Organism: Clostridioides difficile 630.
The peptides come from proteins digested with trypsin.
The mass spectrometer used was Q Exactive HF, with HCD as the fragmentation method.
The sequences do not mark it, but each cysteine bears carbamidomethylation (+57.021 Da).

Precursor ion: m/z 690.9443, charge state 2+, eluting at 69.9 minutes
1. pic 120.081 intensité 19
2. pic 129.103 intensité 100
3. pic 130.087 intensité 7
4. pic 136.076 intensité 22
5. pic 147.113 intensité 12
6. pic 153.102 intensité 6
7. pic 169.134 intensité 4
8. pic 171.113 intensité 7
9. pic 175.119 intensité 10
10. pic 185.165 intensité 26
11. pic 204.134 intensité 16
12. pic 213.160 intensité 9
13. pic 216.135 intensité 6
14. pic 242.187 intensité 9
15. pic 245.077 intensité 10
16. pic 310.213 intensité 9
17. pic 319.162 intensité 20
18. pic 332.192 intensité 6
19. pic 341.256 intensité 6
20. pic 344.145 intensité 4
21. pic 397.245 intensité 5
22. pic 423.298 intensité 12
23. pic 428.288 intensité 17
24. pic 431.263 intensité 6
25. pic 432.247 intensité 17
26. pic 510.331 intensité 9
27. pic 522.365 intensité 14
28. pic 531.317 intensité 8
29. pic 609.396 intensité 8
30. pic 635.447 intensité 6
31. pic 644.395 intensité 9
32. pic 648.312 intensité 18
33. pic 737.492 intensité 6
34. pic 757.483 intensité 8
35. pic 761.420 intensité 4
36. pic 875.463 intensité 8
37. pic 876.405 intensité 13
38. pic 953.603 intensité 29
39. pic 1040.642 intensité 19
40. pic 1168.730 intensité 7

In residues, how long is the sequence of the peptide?
13 residues long.

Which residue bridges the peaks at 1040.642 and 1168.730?
The spacing comes out at 128.088. That corresponds to lysine (K), residue mass 128.095.

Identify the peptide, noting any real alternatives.
VLKSPVILVIN(+0.98)GK
Chance of being right: 0.99
Not ruled out: nothing close

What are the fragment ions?
129.103 [y1-H2O], 130.087 [y1-NH3], 147.113 [y1], 185.165 [a2], 204.134 [y2], 213.160 [b2], 216.135 [int(KS)], 242.187 [int(LK)], 310.213 [int(PVI)], 319.162 [y3], 341.256 [b3], 397.245 [int(SPVI)], 423.298 [int(PVIL)], 428.288 [b4], 432.247 [y4], 522.365 [int(PVILV)], 531.317 [y5], 635.447 [int(PVILVI)], 644.395 [y6], 737.492 [b7], 757.483 [y7], 953.603 [y9], 1040.642 [y10], 1168.730 [y11]